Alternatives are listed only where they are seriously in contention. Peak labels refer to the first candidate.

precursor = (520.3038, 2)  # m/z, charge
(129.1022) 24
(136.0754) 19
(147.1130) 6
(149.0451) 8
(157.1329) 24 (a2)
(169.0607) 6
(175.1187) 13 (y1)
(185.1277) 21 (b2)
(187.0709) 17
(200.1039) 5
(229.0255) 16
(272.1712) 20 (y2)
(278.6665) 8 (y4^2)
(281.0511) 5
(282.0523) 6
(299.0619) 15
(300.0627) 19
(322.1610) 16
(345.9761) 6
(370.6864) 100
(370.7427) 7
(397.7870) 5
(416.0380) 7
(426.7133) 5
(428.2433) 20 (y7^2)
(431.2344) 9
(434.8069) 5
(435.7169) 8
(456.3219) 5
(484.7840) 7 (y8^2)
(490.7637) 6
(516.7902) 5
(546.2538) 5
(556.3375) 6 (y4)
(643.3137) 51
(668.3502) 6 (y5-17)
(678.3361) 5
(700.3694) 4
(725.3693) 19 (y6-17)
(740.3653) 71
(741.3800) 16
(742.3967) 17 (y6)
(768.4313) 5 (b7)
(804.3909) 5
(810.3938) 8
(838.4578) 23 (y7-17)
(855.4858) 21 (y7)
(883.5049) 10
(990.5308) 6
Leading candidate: AILGEQRPR
Certainty: 0.99
Modifications: none
Formula: C44H78N16O13
Error: -0.4 ppm
Share of listed intensity explained: 29%
Bonds covered: 6 of 8
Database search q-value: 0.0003
Species: Homo sapiens
Neutral mass: 1038.593 Da
Residues the ladder does not order: G4-E5, Q6-R7

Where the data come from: Sample origin: Homo sapiens. The sample: material: frontal cortex; clinical group: Alzheimer's disease. Digestion was done with trypsin. The spectra come from Orbitrap Eclipse, and fragmentation was by HCD.